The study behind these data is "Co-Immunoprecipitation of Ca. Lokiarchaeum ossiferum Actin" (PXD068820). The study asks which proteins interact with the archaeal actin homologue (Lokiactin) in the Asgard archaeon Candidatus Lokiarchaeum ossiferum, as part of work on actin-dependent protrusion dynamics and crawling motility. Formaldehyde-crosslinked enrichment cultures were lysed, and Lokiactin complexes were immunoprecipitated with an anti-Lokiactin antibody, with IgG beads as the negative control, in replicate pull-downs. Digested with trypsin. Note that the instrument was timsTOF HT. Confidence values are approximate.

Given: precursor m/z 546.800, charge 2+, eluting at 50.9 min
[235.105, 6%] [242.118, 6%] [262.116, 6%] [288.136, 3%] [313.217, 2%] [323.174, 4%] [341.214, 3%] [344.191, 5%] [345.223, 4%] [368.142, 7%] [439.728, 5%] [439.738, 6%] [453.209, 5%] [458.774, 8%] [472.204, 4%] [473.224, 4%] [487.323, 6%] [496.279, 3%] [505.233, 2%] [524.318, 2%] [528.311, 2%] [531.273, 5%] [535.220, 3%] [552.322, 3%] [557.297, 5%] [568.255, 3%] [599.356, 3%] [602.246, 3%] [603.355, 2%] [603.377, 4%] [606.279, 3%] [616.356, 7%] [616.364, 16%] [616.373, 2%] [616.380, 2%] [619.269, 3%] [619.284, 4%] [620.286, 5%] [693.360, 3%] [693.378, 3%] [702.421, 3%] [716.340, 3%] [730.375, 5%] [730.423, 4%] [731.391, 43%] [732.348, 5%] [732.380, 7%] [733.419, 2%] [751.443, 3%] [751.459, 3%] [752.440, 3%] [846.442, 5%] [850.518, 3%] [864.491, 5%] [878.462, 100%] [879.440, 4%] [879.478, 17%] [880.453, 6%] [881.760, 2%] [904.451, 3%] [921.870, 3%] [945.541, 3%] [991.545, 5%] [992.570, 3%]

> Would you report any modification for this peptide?
No, nothing to report.

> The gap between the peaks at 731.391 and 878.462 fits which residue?
The gap comes to 147.071. The residue that fits is phenylalanine (F), residue mass 147.068.

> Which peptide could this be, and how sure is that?
TLFDELNIK (near certain, 99%)

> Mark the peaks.
mz,ion
344.191,b3-H2O
439.738,y7++
472.204,internal-DELN
487.323,y4
496.279,y8++
606.279,b5
616.364,y5
731.391,y6
878.462,y7
991.545,y8

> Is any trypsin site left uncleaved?
Count: 0.

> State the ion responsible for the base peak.
The ion y7 gives the peak at m/z 878.462; it corresponds to the last 7 residues (FDELNIK), charge 1+.